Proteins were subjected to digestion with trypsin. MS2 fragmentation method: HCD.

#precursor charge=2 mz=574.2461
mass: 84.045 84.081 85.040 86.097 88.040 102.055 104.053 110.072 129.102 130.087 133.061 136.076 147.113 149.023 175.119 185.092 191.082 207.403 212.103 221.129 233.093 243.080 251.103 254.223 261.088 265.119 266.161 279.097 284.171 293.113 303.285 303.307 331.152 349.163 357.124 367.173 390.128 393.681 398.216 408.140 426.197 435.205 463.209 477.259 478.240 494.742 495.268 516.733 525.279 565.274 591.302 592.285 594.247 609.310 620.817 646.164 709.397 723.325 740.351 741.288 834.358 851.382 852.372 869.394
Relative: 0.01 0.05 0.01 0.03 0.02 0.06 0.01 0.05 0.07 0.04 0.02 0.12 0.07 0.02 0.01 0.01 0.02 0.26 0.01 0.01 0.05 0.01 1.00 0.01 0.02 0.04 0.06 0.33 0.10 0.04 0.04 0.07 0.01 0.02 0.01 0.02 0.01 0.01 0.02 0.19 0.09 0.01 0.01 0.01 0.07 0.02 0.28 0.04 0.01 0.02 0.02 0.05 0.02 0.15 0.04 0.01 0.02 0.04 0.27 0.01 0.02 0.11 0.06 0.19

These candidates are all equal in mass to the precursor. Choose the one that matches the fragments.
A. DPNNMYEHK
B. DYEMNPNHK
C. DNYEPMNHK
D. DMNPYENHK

Pick B, DYEMNPNHK. The b and y ion matches total 3 for A, 11 for B, 4 for C and 4 for D.

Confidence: 99%
Peak assignments:
immonium E-H2O 84.045
immonium K-NH3 84.081
a1 88.040
immonium E 102.055
immonium M 104.053
immonium H 110.072
y1-H2O 129.102
y1-NH3 130.087
immonium Y 136.076
y1 147.113
internal-NP 212.103
a2 251.103
b2-H2O 261.088
internal-YE-CO 265.119
y2-H2O 266.161
b2 279.097
y2 284.171
internal-YE 293.113
internal-PNH 349.163
b3-H2O 390.128
y3 398.216
b3 408.140
y7-H2O(2+) 426.197
y7(2+) 435.205
internal-NPNH 463.209
y4-H2O 477.259
y4-NH3 478.240
y4 495.268
y8(2+) 516.733
y5-NH3 592.285
y5 609.310
y6-NH3 723.325
y6 740.351
y7-H2O 851.382
y7-NH3 852.372
y7 869.394